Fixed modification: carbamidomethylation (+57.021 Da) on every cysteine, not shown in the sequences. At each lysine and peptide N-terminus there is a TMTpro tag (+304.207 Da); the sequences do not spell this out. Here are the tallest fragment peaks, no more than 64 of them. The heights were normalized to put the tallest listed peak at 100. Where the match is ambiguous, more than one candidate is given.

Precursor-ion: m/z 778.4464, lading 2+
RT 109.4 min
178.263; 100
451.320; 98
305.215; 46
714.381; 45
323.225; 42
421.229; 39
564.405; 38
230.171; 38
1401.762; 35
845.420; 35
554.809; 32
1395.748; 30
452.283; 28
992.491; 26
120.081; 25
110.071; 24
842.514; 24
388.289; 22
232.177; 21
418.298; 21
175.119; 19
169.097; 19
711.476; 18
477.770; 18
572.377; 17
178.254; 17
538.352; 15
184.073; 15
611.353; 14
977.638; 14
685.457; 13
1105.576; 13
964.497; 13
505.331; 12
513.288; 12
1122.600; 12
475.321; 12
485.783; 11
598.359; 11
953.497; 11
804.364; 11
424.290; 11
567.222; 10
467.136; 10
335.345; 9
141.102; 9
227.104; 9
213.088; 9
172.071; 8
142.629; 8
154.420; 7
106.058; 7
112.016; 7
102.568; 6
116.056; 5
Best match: FFDMFLK (confident, 99%)
Modified residues: only the fixed ones | Matched intensity: 36% | Bond coverage: 5 of 6 | Measured neutral mass: 1554.878 Da | Order taken from the database: F2-D3
Peak labels:
- immonium F, 120.08
- tag ion, 305.22
- a_1, 424.29
- y_1, 451.32
- b_1, 452.28
- y_2, 564.41
- y_3, 711.48
- b_3, 714.38
- y_4, 842.51
- b_4, 845.42
- a_5, 964.50
- b_5, 992.49
- b_6, 1105.58

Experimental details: Species of origin: Mus musculus. Sample details: material: heart. For digestion, trypsin was used. Which instrument and fragmentation? Orbitrap Fusion Lumos and HCD.